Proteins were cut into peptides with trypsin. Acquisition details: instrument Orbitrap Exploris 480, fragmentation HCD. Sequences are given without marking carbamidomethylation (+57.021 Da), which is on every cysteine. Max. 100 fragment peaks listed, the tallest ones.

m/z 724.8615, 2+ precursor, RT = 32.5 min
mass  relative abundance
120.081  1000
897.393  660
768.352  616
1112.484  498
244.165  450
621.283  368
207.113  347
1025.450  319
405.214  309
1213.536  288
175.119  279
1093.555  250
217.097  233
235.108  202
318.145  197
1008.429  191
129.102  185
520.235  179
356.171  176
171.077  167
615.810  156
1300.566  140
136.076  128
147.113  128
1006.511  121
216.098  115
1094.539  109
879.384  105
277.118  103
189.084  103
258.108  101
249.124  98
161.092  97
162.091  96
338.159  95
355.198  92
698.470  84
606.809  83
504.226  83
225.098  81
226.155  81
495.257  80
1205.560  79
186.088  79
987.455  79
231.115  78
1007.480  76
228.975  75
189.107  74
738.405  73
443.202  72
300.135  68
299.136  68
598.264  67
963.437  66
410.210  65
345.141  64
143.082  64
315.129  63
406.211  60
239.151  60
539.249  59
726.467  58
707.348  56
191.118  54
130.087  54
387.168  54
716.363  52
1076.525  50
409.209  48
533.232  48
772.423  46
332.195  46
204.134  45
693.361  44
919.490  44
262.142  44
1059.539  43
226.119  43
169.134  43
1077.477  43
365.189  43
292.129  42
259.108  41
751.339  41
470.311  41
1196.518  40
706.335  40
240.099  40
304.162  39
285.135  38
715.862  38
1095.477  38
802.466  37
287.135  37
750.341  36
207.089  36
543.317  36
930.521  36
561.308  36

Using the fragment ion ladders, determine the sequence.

With a charge of 2+, the precursor at m/z 724.8615 amounts to 1447.708 Da as a neutral molecule.

y series (read from the C-terminus; start 19.018, water plus a proton):
y1 147.113: +128.095 = K
y2 244.165: +97.052 = P
y? 543.317: +299.152 = tentatively L/I + W, order unknown
y? 772.423: +229.106 = tentatively Q + T, order unknown
y? 919.490: +147.067 = F
y? 1006.511: +87.021 = S
y? 1093.555: +87.044 = S
Whole peptide (MH+) minus the last y ion: 355.16 = an unresolved gap

Reading the b ions from the N-terminus, with a proton (1.007) as the start:
b? 356.171: +355.164 = an unresolved gap
b? 443.202: +87.031 = S
b? 963.437: +520.235 = an unresolved gap
b? 1076.525: +113.088 = L/I
b? 1205.560: +129.035 = maybe E
Subtract the last b ion from the whole peptide (MH+, less water): 225.15 = tentatively K + P, order unknown

Given the precursor mass, the b ion at 963.437 and the y ion at 543.317 break bonds that are 57.03 apart: G

From these steps alone: [355.164 Da]SSF[229.106 Da]GL[129.035 Da]PK. L is written for L/I.

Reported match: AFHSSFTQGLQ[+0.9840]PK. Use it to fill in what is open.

Gap 355.164 -> AFH (355.164)
Gap 229.106 -> TQ (229.106)
Gap 129.035 -> Q[+0.9840] (129.043)
Whole peptide: calculated 1447.710 Da, measured 1447.708.

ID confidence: almost certain, 98%
Ions assigned:
147.113,y1
244.165,y2
543.317,y5
772.423,y7
919.490,y8
1006.511,y9
1093.555,y10
615.810,y11²⁺
356.171,b3
443.202,b4
963.437,b9
1076.525,b10
1205.560,b11
129.102,y1-H2O
130.087,y1-NH3
226.155,y2-H2O
355.198,y3-H2O
495.257,y9-NH3²⁺
606.809,y11-H2O²⁺
338.159,b3-H2O
191.118,a2
715.862,prec-H2O²⁺
287.135,internal-TQG
120.081,immonium F
716.363,prec-H2O²⁺ iso1